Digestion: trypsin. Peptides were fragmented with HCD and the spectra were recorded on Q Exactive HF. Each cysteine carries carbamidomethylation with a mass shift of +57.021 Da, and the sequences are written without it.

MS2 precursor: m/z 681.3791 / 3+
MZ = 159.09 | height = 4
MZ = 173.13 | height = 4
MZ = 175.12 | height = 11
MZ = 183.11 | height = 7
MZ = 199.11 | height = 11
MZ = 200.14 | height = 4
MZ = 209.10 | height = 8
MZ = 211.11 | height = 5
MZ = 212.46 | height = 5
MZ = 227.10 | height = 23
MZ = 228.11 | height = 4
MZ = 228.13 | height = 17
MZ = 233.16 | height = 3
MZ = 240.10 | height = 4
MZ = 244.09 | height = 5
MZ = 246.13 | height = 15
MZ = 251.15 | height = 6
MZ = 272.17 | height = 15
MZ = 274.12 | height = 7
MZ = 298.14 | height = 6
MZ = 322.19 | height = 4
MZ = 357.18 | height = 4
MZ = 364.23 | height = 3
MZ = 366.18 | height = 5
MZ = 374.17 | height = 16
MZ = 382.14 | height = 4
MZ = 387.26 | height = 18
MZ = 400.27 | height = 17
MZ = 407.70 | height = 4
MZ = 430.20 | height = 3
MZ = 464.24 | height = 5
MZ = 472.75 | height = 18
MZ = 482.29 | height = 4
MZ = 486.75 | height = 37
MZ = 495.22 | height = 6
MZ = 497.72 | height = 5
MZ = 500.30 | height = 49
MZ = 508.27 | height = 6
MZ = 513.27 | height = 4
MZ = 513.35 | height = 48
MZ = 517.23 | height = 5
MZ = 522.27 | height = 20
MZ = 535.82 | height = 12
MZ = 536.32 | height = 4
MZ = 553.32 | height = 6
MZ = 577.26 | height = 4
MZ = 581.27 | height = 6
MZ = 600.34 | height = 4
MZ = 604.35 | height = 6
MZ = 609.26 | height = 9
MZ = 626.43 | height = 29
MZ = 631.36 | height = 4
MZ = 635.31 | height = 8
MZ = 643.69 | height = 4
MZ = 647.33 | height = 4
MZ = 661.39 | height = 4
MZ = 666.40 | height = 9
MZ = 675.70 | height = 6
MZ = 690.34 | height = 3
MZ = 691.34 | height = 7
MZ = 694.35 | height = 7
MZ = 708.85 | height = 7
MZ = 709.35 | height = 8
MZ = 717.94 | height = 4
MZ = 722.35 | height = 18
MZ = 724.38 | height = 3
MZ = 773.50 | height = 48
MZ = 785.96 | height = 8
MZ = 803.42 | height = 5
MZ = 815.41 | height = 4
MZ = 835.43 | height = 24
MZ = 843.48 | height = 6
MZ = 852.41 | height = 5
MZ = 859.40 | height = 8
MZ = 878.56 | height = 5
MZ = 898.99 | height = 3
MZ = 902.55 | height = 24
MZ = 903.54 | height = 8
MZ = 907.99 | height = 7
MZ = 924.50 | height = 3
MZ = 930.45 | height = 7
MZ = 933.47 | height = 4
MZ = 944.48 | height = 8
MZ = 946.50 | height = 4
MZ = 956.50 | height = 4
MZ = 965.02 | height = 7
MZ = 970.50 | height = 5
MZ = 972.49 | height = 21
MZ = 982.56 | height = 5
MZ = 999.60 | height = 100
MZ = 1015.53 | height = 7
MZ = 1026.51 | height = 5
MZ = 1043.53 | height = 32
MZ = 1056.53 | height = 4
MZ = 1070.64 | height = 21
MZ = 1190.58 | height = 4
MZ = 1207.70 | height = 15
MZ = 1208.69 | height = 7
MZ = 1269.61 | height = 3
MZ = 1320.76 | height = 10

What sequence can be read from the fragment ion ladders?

With m/z 681.3791 and charge 3+, the precursor has a neutral mass of 2041.115 Da.

y ladder, starting at 19.018 for water plus a proton, read from the C-terminus:
y1 175.12: +156.10 = R
y2 272.17: +97.05 = P
y3 400.27: +128.10 = K
y4 513.35: +113.08 = L/I
y5 626.43: +113.08 = L/I
y6 773.50: +147.07 = F
y7 902.55: +129.05 = E
y8 999.60: +97.05 = P
y9 1070.64: +71.04 = A
y10 1207.70: +137.06 = H
Taking the last y ion from MH+ leaves 834.42 = a gap, left open

Series: b; read from: N-terminus; start: a proton (1.007):
b2 228.13: +227.12 = a gap that may be A + R, or L/I + N, or Q + V (this step gives no order)
b3 357.18: +129.05 = E
b5 609.26: +252.08 = a gap that may be D + H (this step gives no order)
b6 722.35: +113.09 = L/I
b7 835.43: +113.08 = L/I
b8 972.49: +137.06 = H
b9 1043.53: +71.04 = A
b11 1269.61: +226.08 = a gap that may be E + P (this step gives no order)

Combined: [227.12]E[252.08]LLHAPEFLLKPR. These steps give only the mass of each gap. Mass does not tell L from I, so L stands for either.

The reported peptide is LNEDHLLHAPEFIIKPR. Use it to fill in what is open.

227.12: LN, 227.127 by calculation
252.08: DH, 252.086 by calculation
Whole peptide: calculated 2041.111 Da, measured 2041.115.

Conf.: high
Ion assignments: [(175.12, "y1+"), (199.11, "internal-PE-CO"), (200.14, "a2+"), (209.10, "internal-HA"), (211.11, "b2-NH3+"), (227.10, "internal-PE"), (228.13, "b2+"), (244.09, "internal-NE"), (251.15, "internal-HL"), (272.17, "y2+"), (298.14, "internal-APE"), (322.19, "internal-LHA"), (357.18, "b3+"), (364.23, "internal-HLL"), (366.18, "internal-DHL"), (374.17, "internal-PEF"), (382.14, "internal-EDH"), (387.26, "y6++"), (400.27, "y3+"), (486.75, "b8++"), (500.30, "y8++"), (513.27, "b9-H2O++"), (513.35, "y4+"), (522.27, "b9++"), (535.82, "y9++"), (581.27, "a5+"), (600.34, "internal-PEFII"), (604.35, "y10++"), (609.26, "b5+"), (626.43, "y5+"), (635.31, "b11++"), (643.69, "y16+++"), (675.70, "prec-NH3+++"), (694.35, "a6+"), (708.85, "b12++"), (709.35, "b12++ isotope"), (722.35, "b6+"), (773.50, "y6+"), (785.96, "y13++"), (835.43, "b7+"), (843.48, "y14++"), (898.99, "y15-H2O++"), (902.55, "y7+"), (907.99, "y15++"), (956.50, "y16-NH3++"), (965.02, "y16++"), (972.49, "b8+"), (982.56, "y8-NH3+"), (999.60, "y8+"), (1015.53, "a9+"), (1026.51, "b9-NH3+"), (1043.53, "b9+"), (1070.64, "y9+"), (1207.70, "y10+"), (1269.61, "b11+"), (1320.76, "y11+")]